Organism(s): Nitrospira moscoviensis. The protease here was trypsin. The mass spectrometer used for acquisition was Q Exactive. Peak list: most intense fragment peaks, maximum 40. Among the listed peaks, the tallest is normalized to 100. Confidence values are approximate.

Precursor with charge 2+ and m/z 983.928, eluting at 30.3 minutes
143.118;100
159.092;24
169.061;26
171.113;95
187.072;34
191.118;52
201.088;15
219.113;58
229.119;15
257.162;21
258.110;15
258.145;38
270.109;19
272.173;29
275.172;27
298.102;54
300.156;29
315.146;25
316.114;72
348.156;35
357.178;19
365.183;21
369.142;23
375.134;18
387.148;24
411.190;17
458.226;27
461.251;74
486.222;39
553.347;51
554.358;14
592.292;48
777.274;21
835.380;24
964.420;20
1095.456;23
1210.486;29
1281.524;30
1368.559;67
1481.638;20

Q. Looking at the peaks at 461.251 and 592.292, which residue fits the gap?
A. That is a gap of 131.041, so it matches methionine (M) (residue mass 131.040).

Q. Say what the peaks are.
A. y_2 = 275.172; y_3 = 461.251; y_4 = 592.292; y_6 = 835.380; y_7 = 964.420; y_8 = 1095.456; y_9 = 1210.486; y_10 = 1281.524; y_11 = 1368.559; y_12 = 1481.638; b_2 = 171.113; b_3 = 300.156; b_4 = 357.178; b_5 = 486.222; y_2-H2O = 257.162; y_2-NH3 = 258.145; a_2 = 143.118; a_5 = 458.226; int EG-H2O = 169.061; int EG = 187.072; int VE = 229.119; int EGE-H2O = 298.102; int WQ = 315.146; int EGE = 316.114; int MEN = 375.134; imm. W = 159.092

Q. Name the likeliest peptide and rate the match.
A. AVEGEISADMENEMWQK
Est. probability: 0.90
Not ruled out: -

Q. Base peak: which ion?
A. The ion observed at m/z 143.118 is a_2. It represents the first 2 residues (AV), charge 1+, minus CO.